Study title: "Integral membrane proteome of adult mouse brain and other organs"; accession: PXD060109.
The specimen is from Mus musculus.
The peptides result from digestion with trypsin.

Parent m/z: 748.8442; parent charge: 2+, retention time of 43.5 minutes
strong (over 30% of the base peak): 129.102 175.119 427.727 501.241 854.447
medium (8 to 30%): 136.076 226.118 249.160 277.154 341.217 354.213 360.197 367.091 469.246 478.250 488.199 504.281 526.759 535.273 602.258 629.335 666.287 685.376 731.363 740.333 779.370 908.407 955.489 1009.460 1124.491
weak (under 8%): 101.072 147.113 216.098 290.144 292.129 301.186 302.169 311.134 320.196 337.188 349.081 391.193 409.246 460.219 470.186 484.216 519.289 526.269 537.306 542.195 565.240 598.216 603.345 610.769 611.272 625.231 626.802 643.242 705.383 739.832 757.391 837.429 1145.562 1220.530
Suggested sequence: YLC[+47.9847]NTPQKPNDR
Confidence: strong, 90%
Could also be: n/a
Molecular formula: C61H97N19O23S | Mass error: +0.9 ppm | Explained intensity: 67% | Cleavages seen: 9 of 11 | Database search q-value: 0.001 | Source protein: Long-chain fatty acid transport protein 2 (Slc27a2, O35488) | Residues: 318-329 | Species: Mus musculus | Observed mass: 1495.674 Da | Stretches of unproven order: Y1-L2, P9-N10
Peak labels: 175.119 is y1, 290.144 is y2, 501.241 is y4, 629.335 is y5, 757.391 is y6, 854.447 is y7, 427.727 is y7 2+, 955.489 is y8, 478.250 is y8 2+, 535.273 is y9 2+, 1220.530 is y10, 610.769 is y10 2+, 277.154 is b2, 542.195 is b4, 643.242 is b5, 484.216 is y4-NH3, 469.246 is y8-H2O 2+, 526.269 is y9-H2O 2+, 526.759 is y9-NH3 2+, 602.258 is y10-NH3 2+, 625.231 is b5-H2O, 249.160 is a2, 739.832 is precursor-H2O 2+, 740.333 is precursor-NH3 2+, 216.098 is int. NT, 226.118 is int. PQ, 349.081 is int. C[+47.9847]NT-H2O, 354.213 is int. PQK, 367.091 is int. C[+47.9847]NT, 101.072 is Q immonium, 136.076 is Y immonium